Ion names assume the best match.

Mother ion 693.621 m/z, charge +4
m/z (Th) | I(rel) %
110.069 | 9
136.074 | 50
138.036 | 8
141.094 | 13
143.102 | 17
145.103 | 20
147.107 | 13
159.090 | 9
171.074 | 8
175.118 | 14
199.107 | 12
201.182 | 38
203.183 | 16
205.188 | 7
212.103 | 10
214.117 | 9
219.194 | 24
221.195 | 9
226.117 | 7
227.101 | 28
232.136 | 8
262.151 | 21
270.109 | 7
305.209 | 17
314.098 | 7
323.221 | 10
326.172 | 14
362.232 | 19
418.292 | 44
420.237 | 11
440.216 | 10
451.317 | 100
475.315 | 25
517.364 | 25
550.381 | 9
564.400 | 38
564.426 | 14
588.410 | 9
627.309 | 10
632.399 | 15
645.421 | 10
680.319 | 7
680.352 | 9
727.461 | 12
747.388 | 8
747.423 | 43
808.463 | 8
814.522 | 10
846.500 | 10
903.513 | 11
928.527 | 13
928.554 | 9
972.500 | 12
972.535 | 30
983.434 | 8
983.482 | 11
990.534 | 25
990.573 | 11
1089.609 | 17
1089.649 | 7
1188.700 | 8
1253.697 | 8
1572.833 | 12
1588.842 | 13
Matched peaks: 451.317 y1, 564.400 y2, 727.461 y3, 928.554 y5, 1253.697 y8, 418.292 b1, 517.364 b2, 632.399 b3, 747.423 b4, 846.500 b5, 903.513 b6, 990.534 b7, 1089.609 b8, 1188.700 b9, 972.535 b7-H2O, 199.107 internal PE-CO, 214.117 internal VN, 227.101 internal PE, 326.172 internal PEV, 440.216 internal PEVN, 136.074 immonium Y
Rank 1: [iTRAQ8plex]-LVN[Deamidated]DVGSVVNTDPEVNSYLK[iTRAQ8plex] [0.99]
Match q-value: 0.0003

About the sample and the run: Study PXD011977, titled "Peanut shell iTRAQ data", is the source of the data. Material from Arachis hypogaea was analysed. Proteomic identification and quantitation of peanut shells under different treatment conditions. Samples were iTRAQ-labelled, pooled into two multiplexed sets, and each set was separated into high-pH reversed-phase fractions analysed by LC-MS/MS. Digestion was done with trypsin. Data acquired on TripleTOF 5600.